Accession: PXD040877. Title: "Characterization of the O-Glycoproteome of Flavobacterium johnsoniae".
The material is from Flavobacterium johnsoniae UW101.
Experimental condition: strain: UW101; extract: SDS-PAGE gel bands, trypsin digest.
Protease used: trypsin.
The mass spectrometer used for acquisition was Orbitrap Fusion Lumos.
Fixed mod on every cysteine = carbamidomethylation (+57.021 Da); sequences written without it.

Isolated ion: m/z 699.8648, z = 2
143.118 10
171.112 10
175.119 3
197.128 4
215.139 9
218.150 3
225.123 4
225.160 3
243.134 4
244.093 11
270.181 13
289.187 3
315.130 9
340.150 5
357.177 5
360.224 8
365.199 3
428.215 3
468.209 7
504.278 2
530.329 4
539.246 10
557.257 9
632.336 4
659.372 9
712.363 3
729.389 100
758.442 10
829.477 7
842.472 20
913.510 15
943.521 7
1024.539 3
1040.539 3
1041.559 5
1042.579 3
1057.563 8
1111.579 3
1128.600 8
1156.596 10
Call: (+42.01)-NASIETNPLLER
Assignment confidence: fairly high
Other possibilities: none close
Error: -0.0 ppm
Explained intensity: 16%
Backbone bonds with an ion: 5 of 11
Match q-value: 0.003
Taxon: Flavobacterium johnsoniae
Residues whose order the peaks leave open: N1-S3, T6-P8, L9-E11
Peak identities: 842.472 -> y7, 539.246 -> b5-H2O, 315.130 -> b3, 557.257 -> b5, 530.329 -> y4, 428.215 -> b4, 175.119 -> y1
Likely also present: GIVANNAVEAVAAAK/2 at m/z 699.39, with 171.112 -> b2, 218.150 -> y2, 270.181 -> b3, 289.187 -> y3, 360.224 -> y4, 659.372 -> y7, 758.442 -> y8, 829.477 -> y9, 943.521 -> y10, 1057.563 -> y11, 1128.600 -> y12